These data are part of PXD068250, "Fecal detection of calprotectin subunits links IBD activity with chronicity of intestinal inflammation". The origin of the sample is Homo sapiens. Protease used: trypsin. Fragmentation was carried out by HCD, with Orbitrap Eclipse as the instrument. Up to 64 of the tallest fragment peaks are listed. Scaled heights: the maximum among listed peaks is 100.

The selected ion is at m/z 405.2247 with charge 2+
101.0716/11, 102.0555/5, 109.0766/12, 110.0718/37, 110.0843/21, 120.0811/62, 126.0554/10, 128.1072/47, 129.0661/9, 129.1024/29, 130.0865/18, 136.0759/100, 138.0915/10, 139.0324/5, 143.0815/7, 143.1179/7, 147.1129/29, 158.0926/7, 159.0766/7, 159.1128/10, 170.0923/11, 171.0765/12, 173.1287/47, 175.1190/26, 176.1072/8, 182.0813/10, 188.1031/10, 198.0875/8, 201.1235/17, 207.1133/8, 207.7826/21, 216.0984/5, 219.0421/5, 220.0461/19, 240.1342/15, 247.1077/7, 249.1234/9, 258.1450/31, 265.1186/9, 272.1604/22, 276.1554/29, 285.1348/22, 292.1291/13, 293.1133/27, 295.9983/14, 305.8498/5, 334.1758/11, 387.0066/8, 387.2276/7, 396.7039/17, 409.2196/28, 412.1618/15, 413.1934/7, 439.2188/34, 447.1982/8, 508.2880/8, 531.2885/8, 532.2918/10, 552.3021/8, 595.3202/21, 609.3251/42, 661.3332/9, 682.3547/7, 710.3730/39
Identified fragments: imm E = 102.0555, y1-H2O+ = 129.1024, y1-NH3+ = 130.0865, imm Y = 136.0759, y1+ = 147.1129, a2+ = 173.1287, b2+ = 201.1235, b3-H2O+ = 240.1342, b3+ = 258.1450, internal TGL = 272.1604, y2+ = 276.1554, internal GLY = 334.1758, y3+ = 439.2188, y4+ = 552.3021, y5+ = 609.3251, y6+ = 710.3730
Sequences that fit:
1. VTGLYEK | firm
Modified residues: none
Chemical formula: C37H60N8O12
Precursor mass error: +2.2 ppm
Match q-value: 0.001
Order not fixed by the main ion series: none